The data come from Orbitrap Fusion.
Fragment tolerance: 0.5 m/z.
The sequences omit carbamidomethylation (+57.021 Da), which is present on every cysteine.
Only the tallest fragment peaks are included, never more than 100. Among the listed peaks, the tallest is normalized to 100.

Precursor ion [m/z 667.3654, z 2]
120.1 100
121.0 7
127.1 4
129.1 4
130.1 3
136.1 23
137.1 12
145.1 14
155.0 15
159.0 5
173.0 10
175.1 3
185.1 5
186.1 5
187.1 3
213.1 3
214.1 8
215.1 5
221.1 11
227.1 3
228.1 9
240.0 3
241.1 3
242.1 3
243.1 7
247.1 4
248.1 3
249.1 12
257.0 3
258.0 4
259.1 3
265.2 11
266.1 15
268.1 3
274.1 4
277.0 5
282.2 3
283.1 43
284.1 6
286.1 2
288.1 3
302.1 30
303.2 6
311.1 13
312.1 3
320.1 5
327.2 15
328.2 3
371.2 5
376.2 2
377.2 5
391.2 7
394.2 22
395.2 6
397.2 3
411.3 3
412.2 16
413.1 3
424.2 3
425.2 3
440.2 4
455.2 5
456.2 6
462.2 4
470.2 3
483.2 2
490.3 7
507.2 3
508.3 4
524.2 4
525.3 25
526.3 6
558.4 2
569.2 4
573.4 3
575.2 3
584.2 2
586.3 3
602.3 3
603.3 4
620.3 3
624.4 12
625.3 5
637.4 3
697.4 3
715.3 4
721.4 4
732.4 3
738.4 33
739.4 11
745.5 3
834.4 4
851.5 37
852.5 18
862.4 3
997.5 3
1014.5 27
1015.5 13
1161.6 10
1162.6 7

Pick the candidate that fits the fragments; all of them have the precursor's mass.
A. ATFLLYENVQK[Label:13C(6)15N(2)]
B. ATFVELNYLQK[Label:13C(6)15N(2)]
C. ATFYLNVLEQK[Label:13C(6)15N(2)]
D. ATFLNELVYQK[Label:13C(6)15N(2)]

Candidate C: ATFYLNVLEQK[Label:13C(6)15N(2)]. Count of matched b and y ions: 8 for A, 8 for B, 13 for C and 8 for D.

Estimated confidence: confident
Interpreted peaks:
imm F	120.1
imm Y	136.1
a2	145.1
b2-H2O or y1	155.0
b2	173.0
y2-H2O	265.2
y2-NH3	266.1
y2	283.1
b3-H2O	302.1
b3	320.1
y3-H2O	394.2
y3	412.2
y3 isotope	413.1
a4	455.2
b4	483.2
y4-H2O	507.2
y4	525.3
y4 isotope	526.3
y5	624.4
y5 isotope	625.3
y6-NH3	721.4
y6	738.4
y6 isotope	739.4
y7-NH3	834.4
y7	851.5
y7 isotope	852.5
y8-NH3	997.5
y8	1014.5
y8 isotope	1015.5
y9	1161.6